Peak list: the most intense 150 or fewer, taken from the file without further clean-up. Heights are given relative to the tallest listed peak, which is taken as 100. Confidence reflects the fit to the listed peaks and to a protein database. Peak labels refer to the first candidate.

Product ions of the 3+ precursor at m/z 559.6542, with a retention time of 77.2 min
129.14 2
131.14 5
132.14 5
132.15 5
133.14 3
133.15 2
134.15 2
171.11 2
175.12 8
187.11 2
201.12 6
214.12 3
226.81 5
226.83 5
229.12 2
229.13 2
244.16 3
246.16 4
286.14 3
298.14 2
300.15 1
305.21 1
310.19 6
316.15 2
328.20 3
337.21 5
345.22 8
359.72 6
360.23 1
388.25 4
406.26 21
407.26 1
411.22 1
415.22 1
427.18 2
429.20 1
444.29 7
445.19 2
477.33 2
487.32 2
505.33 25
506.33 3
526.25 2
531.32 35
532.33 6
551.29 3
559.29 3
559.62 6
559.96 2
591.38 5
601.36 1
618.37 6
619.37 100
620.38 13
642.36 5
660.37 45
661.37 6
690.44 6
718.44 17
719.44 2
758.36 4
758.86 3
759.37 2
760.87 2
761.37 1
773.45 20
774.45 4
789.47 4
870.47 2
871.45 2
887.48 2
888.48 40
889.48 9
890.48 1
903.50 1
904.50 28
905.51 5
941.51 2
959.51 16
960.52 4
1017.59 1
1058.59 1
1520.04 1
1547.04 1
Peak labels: 175.12 y1, 246.16 y2, 345.22 y3, 444.29 y4, 531.32 y5, 660.37 y6, 773.45 y7, 888.48 y8, 959.51 y9, 1058.59 y10, 406.26 b1, 505.33 b2, 619.37 b3, 718.44 b4, 789.47 b5, 904.50 b6, 1017.59 b7, 229.13 y2-NH3, 328.20 y3-NH3, 642.36 y6-H2O, 870.47 y8-H2O, 871.45 y8-NH3, 941.51 y9-H2O, 487.32 b2-H2O, 601.36 b3-H2O, 887.48 b6-NH3, 477.33 a2, 591.38 a3, 690.44 a4, 171.11 int(VA), 187.11 int(SV), 201.12 int(DI-CO), 214.12 int(VN), 229.12 int(DI), 286.14 int(VAD), 298.14 int(ESV-H2O), 300.15 int(ADI), 316.15 int(ESV), 415.22 int(ESVV), 429.20 int(ADIE), 445.19 int(DIES), 305.21 cleaved tag, 129.14 tag reporter, 131.14 tag reporter, 132.14 tag reporter, 132.15 tag reporter, 133.14 tag reporter, 133.15 tag reporter, 134.15 tag reporter, 407.26 b1+i, 506.33 b2+i, 532.33 y5+i, 620.38 b3+i, 661.37 y6+i, 719.44 b4+i, 774.45 y7+i, 889.48 y8+i, 890.48 y8+2i, 905.51 b6+i, 960.52 y9+i
Candidate sequences:
1. (tmtpro)-TVNVADIESVVAR	99%
PTMs: a TMTpro tag on the N-terminus | Chemical formula: C66[13C]7H126N18[15N]2O24 | Cleavages seen: 12 of 12

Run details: Proteolytic enzyme: trypsin. Measurements were performed with Orbitrap Fusion Lumos as the instrument.